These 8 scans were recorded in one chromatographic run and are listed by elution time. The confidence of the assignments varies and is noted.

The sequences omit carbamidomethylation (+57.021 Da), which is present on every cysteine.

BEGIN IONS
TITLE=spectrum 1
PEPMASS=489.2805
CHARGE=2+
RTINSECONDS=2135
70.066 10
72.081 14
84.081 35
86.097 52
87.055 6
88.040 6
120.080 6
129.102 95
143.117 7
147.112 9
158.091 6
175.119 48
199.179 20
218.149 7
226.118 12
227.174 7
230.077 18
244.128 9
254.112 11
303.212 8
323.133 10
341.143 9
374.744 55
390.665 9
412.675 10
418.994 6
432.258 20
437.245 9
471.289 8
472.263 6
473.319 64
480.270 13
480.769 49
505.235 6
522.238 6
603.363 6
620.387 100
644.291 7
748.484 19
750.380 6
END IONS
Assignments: none made
Ranking: unassigned
Neutral mass: 976.546 Da

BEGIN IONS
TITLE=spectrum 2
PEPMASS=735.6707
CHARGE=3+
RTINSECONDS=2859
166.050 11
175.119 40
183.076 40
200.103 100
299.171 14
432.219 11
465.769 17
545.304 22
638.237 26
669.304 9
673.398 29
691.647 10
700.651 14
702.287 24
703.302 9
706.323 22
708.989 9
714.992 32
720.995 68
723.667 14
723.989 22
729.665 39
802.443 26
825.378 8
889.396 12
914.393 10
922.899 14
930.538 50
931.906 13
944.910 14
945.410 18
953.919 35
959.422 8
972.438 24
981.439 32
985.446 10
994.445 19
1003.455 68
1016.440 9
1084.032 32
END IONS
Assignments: none made
Ranking: no confident match
Neutral mass: 2203.990 Da

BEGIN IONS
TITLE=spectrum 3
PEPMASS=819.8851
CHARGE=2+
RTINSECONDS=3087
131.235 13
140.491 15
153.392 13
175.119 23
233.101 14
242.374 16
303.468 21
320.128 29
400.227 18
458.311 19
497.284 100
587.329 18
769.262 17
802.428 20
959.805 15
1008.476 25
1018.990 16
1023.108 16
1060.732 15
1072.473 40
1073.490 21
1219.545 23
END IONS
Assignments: none made
Ranking: unknown
Neutral mass: 1637.756 Da

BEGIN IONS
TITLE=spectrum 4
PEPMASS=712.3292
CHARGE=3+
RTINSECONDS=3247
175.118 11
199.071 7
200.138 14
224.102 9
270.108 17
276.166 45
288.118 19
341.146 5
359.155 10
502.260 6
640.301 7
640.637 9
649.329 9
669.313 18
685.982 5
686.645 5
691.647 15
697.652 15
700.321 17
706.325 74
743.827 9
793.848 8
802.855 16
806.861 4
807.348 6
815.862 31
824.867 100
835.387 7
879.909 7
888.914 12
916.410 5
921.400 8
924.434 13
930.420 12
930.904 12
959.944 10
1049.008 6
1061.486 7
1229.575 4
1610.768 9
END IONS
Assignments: none made
Ranking: no confident match
Neutral mass: 2133.966 Da

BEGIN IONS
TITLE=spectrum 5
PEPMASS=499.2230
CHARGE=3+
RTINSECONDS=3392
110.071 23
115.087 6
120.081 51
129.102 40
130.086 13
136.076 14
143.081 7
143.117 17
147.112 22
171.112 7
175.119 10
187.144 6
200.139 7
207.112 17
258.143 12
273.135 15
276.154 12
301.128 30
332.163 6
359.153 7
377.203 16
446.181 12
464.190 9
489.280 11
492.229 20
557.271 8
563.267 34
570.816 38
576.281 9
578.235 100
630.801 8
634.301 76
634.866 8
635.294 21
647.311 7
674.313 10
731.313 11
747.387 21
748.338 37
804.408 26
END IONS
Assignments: 175.119: y1 +R; 492.229: y4 +GME; 563.267: y5 +A
Ranking: {"EIMNQETSAGMER": "about even"}
Neutral mass: 1494.647 Da
Apparently also in the isolation window: HYYNIGIAADTEK, charge 3, m/z 498.91; its peaks: 147.112: y1; 276.154: y2; 301.128: b2; 377.203: y3; 464.190: b3; 578.235: b4; 634.301: y6; 747.387: y7; 748.338: b6; 804.408: y8

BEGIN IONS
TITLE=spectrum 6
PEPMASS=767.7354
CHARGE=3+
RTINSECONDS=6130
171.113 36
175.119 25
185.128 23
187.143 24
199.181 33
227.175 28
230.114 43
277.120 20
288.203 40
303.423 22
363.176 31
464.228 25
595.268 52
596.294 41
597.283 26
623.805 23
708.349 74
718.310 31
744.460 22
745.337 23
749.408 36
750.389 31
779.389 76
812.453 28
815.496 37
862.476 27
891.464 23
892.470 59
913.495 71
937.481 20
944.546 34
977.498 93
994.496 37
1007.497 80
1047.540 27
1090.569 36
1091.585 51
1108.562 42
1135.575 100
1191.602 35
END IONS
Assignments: none made
Ranking: unknown
Neutral mass: 2300.184 Da

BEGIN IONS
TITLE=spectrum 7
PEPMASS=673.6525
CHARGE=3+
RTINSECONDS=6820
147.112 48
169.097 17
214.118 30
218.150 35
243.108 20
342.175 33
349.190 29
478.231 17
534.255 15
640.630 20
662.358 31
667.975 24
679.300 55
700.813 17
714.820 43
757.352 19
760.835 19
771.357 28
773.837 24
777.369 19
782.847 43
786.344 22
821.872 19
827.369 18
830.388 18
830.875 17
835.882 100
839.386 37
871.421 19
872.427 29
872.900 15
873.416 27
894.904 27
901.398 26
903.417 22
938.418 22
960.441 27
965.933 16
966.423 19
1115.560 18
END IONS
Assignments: 147.112: y1 +K; 218.150: y2 +A; 667.975: prec-NH3+++
Ranking: {"QAVTYNGSSWTYSELNAK": "less likely"}
Neutral mass: 2017.936 Da

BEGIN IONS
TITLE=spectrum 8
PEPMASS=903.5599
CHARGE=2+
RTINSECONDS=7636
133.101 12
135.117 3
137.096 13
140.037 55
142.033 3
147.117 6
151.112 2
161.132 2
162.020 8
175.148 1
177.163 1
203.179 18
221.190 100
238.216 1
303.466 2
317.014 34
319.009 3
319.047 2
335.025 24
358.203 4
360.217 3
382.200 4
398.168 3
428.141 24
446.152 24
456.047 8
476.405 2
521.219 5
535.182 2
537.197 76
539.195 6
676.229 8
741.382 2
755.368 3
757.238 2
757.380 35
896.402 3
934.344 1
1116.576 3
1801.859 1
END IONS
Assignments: none made
Ranking: not identified
Neutral mass: 1805.105 Da

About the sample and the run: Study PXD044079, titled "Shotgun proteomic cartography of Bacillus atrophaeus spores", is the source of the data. The sample material stems from Bacillus atrophaeus ATCC 9372. Spore proteins briefly migrated on SDS-PAGE, excised as a single band, trypsin digested, and analysed by LC-MS/MS on a Q Exactive HF. The sample: strain: ATCC 9372; material: spores; extract: SDS-PAGE single band, trypsin digest. Digestion protease: trypsin. Run on Q Exactive HF.